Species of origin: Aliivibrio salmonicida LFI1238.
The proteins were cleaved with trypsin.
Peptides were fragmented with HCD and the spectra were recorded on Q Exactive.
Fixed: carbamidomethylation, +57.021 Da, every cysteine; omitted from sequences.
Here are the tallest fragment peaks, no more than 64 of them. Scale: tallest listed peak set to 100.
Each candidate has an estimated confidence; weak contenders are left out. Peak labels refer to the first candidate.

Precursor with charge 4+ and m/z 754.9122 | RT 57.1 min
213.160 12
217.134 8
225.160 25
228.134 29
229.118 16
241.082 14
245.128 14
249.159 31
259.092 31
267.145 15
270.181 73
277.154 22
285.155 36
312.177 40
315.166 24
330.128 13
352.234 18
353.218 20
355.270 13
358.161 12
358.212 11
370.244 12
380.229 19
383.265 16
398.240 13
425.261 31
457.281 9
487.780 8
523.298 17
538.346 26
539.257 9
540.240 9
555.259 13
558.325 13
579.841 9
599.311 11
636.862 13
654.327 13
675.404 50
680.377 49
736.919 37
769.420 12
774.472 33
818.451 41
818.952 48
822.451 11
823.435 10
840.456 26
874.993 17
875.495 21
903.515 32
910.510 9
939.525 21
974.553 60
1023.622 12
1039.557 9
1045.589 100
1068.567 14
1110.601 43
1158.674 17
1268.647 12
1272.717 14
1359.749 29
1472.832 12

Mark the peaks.
312.177 y2 +HR, 425.261 y3 +I, 538.346 y4 +L, 675.404 y5 +H, 774.472 y6 +V, 903.515 y7 +E, 974.553 y8 +A, 487.780 y8^2, 1045.589 y9 +A, 523.298 y9^2, 1158.674 y10 +I, 579.841 y10^2, 1272.717 y11 +N, 636.862 y11^2, 1359.749 y12 +S, 680.377 y12^2, 1472.832 y13 +L, 736.919 y13^2, 818.451 y14^2 +Y, 874.993 y15^2 +L, 910.510 y16^2 +A, 1039.557 y18^2 +EE, 270.181 b3 +VAV, 383.265 b4 +I, 769.420 b9, 840.456 b10 +A, 939.525 b11 +V, 1068.567 b12 +E, 1268.647 b14 +EA, 822.451 b10-H2O, 823.435 b10-NH3, 355.270 a4, 213.160 int VI, 229.118 int VE, 241.082 int EE-H2O, 249.159 int LY-CO, 259.092 int EE, 277.154 int LY, 315.166 int LSN, 330.128 int EEA, 358.161 int VEE, 818.952 y14^2 M+1, 875.495 y15^2 M+1

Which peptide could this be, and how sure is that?
VAVIGGGNTAVEEALYLSNIAAEVHLIHR
ID confidence: 99%
Likely also present: QVGIPFIVVFM(+15.99)NK (2+), giving 228.134 b2, 285.155 b3, 398.240 b4, 555.259 y4, 654.327 y5, 1110.601 y9